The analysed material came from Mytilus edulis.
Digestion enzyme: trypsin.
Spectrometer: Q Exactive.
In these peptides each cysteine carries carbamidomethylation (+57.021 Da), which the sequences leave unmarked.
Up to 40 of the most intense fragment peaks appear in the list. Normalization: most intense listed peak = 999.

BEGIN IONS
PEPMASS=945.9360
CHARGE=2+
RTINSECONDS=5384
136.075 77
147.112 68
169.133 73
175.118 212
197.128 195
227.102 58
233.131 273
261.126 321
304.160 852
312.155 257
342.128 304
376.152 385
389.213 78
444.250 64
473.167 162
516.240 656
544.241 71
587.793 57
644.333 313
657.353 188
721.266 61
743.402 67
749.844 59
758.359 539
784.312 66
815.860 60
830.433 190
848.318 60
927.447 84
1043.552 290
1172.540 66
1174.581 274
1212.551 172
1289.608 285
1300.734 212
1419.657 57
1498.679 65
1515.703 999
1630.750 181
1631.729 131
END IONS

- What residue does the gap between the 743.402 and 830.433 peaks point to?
  The interval measures 87.031 and matches serine (S), residue mass 87.032.

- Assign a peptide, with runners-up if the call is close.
  M(ox)LDPEDMVNSVKPDER
Assignment confidence: 0.99

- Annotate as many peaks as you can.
  175.118 = y_1, 197.128 = b_2-CH4SO, 227.102 = PE internal, 233.131 = a_2, 261.126 = b_2, 304.160 = y_2, 312.155 = b_3-CH4SO, 342.128 = DPE internal, 376.152 = b_3, 473.167 = PEDM internal, 516.240 = y_4, 587.793 = y_10(2+), 644.333 = y_5, 743.402 = y_6, 749.844 = y_13-NH3(2+), 758.359 = y_13(2+), 784.312 = b_7-CH4SO, 830.433 = y_7, 848.318 = b_7, 927.447 = y_8-NH3, 1043.552 = y_9, 1174.581 = y_10, 1289.608 = y_11, 1498.679 = y_13-NH3, 1515.703 = y_13

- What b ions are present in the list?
  b2, b3 and b7.